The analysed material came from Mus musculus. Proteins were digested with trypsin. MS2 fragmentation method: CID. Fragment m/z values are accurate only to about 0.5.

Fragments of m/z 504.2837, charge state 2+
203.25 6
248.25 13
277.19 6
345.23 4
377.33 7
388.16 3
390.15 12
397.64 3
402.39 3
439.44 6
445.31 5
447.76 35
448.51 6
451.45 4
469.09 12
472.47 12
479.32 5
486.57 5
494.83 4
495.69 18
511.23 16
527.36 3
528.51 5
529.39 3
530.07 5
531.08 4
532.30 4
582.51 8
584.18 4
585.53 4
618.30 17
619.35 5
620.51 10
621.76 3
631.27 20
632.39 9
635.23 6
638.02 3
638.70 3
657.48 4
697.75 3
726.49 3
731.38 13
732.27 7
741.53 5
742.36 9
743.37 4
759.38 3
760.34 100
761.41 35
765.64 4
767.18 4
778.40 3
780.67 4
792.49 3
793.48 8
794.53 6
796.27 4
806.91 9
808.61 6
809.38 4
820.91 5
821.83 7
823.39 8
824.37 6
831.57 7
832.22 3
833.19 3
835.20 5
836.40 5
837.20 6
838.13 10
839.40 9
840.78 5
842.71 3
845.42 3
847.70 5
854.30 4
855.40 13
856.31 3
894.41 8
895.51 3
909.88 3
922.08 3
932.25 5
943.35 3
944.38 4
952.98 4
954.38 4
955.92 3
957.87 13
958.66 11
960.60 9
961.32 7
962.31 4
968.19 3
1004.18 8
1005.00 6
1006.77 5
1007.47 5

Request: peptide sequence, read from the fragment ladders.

With m/z 504.2837 and charge 2+, the precursor has a neutral mass of 1006.553 Da.

y series (read from the C-terminus; start 19.018, water plus a proton):
y? 445.31: +426.29 = an unassigned stretch
y? 631.27: +185.96 = W
y? 760.34: +129.07 = E
y? 894.41: +134.07 = an unassigned stretch
From the final y ion to the whole peptide (MH+): 113.15 = L/I

The b series goes from the N-terminus, and its starting value is a proton (1.007):
b2 248.25: +247.24 = a gap, perhaps C(+57.02) + S
b? 855.40: +607.15 = an unassigned stretch
Spacing between the final b ion and MH+ minus water: 134.15 = an unassigned stretch

Across the two ladders, b 855.40 to the complement of y 445.31: 292.14 = a gap, perhaps E + Y

These singly charged ions give only part of the sequence: L{134.07}EW{292.14}{134.15}. Mass does not tell L from I, so L stands for either.

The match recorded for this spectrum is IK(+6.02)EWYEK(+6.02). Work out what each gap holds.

134.07 Da is K(+6.02), whose residues add up to 134.115.
292.14 Da is YE, whose residues add up to 292.106.
134.15 Da is K(+6.02), whose residues add up to 134.115.
The peptide's calculated mass is 1006.553 Da.

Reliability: very high
Marked peaks: 760.34 (y5), 447.76 (y6²⁺), 761.41 (y5 13C), 631.27 (y4), 248.25 (b2), 855.40 (b6), 742.36 (y5-H2O), 632.39 (y4 13C), 894.41 (y6), 445.31 (y3), 856.31 (b6 13C), 895.51 (y6 13C)